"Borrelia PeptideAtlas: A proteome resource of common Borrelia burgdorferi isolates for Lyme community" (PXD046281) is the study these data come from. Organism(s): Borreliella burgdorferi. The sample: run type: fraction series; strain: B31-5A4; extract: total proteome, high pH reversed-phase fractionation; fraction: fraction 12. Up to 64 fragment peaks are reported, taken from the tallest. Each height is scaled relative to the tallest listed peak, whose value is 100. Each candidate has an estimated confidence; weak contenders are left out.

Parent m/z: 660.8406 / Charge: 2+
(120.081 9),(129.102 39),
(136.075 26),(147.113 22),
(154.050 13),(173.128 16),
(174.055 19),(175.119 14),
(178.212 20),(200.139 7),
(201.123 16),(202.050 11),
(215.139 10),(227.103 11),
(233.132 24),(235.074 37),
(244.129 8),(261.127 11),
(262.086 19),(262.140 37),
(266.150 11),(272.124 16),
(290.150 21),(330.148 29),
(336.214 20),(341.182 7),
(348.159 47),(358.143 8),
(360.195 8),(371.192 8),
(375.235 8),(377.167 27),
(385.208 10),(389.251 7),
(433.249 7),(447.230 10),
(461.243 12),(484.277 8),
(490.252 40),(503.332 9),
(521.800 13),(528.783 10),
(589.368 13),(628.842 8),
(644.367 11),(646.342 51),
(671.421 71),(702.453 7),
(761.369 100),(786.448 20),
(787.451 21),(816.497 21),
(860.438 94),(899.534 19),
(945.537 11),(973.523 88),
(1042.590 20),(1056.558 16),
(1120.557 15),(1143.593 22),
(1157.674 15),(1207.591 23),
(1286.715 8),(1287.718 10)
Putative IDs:
1. ISM[Oxidation]LVDGVLDDK, 99%
Modifications: oxidation on M3
Elemental formula: C56H97N13O21S
Monoisotopic mass: 1319.6643 Da
Explained intensity: 61%
Bond coverage: 10 of 11
Order taken from the database: G7-V8
Fragment annotation: 129.102 is y1-18 | 147.113 is y1 | 173.128 is a2 | 201.123 is b2 | 233.132 is internal M[Oxidation]L-28 | 235.074 is internal SM[Oxidation] | 244.129 is y2-18 | 261.127 is internal M[Oxidation]L | 262.140 is y2 | 272.124 is internal VDG | 330.148 is b3-18 | 348.159 is b3 | 360.195 is internal M[Oxidation]LV | 371.192 is internal VDGV | 377.167 is y3 | 385.208 is internal LVDG | 433.249 is a4 | 447.230 is internal SM[Oxidation]LV | 461.243 is b4 | 490.252 is y4 | 628.842 is prec-64^2 | 646.342 is y6 | 761.369 is y7 | 860.438 is y8 | 973.523 is y9 | 1056.558 is y10-64 | 1120.557 is y10 | 1143.593 is y11-64 | 1207.591 is y11